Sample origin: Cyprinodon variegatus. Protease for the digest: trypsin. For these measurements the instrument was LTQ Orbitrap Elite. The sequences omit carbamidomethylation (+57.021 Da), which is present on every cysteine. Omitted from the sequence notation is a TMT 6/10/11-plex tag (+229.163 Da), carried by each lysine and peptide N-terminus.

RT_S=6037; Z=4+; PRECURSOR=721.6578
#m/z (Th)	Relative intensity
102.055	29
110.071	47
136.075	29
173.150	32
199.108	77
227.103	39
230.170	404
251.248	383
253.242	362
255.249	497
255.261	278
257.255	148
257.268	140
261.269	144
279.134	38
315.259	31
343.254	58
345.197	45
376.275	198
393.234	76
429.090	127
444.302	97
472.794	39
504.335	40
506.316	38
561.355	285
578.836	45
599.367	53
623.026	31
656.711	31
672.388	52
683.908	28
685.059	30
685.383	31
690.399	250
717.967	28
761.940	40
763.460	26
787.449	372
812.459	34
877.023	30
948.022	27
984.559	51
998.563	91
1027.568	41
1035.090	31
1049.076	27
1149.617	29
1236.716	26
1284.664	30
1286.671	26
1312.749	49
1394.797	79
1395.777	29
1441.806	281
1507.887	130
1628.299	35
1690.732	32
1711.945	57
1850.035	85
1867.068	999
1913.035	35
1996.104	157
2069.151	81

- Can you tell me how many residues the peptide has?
  Residue count: 20.

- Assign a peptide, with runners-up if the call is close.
  DLKEPDRVLIGGDETPEGQK [99%]

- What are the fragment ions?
  376.275	y1
504.335	y2
561.355	y3
690.399	y4
787.449	y5
345.197	b1
472.794	b4 2+
578.836	b6 2+
1312.749	b7
1867.068	b13
623.026	b13 3+
1996.104	b14
998.563	b14 2+
1049.076	b15 2+
672.388	y4-H2O
1394.797	b8-NH3
1507.887	b9-NH3
1850.035	b13-NH3
199.108	TP internal
227.103	EP internal
102.055	E immonium
230.170	intact tag

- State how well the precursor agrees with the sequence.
  Expected m/z 721.6562; deviation +2.2 ppm.

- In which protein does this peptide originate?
  UDP-glucose 6-dehydrogenase (A0A3Q2DVF3), residues 171 to 190 (shared; other genes: 1).

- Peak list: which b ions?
  b1, b4, b6, b7, b13, b14 and b15.

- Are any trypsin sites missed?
  The count is 2, after K3 and R7.